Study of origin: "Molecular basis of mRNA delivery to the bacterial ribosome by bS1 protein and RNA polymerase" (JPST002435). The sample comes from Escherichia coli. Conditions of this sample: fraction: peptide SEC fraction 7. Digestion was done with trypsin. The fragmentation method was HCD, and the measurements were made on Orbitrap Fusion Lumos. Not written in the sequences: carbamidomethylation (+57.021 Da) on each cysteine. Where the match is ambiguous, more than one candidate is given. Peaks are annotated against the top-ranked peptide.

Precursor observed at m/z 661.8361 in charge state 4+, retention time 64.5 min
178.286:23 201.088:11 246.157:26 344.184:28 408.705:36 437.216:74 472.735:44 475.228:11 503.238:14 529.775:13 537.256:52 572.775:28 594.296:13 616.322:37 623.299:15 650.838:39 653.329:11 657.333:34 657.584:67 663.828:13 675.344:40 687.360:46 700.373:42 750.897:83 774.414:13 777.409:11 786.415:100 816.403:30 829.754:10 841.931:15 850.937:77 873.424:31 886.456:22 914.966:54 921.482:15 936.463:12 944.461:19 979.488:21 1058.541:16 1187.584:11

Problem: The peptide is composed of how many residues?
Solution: Number of residues: 24.

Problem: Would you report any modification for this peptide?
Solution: The answer is no.

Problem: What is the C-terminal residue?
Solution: Arginine [R].

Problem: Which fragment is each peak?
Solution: y2 246.157, y4 475.228, y6 675.344, y7 774.414, y8 921.482, y9 1058.541, y9++ 529.775, y10 1187.584, y10++ 594.296, y11++ 650.838, y12++ 700.373, y13++ 750.897, y14++ 786.415, y15++ 850.937, y16++ 886.456, y17++ 914.966, y18++ 979.488, y18+++ 653.329, b4 503.238, b5 616.322, b6 687.360, b6++ 344.184, b7 816.403, b7++ 408.705, b8 873.424, b8++ 437.216, b9 944.461, b9++ 472.735, b10++ 537.256, b11++ 572.775, b12++ 623.299, b18+++ 657.333, y14-H2O++ 777.409, y15-H2O++ 841.931, b13-H2O++ 663.828, precursor-NH3++++ 657.584, int AE 201.088

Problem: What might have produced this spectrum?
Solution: HHLDLAEGAEATVIEHFVSLNDAR (confidence 0.99)

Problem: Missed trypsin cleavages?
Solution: No missed cleavages.

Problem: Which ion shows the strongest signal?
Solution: m/z 786.415 represents y14++, namely the last 14 residues (ATVIEHFVSLNDAR), charge 2+.

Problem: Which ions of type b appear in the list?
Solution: b4, b5, b6, b7, b8, b9, b10, b11, b12 and b18.

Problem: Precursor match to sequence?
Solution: m/z calculated: 661.8333. Resulting error: +4.2 ppm.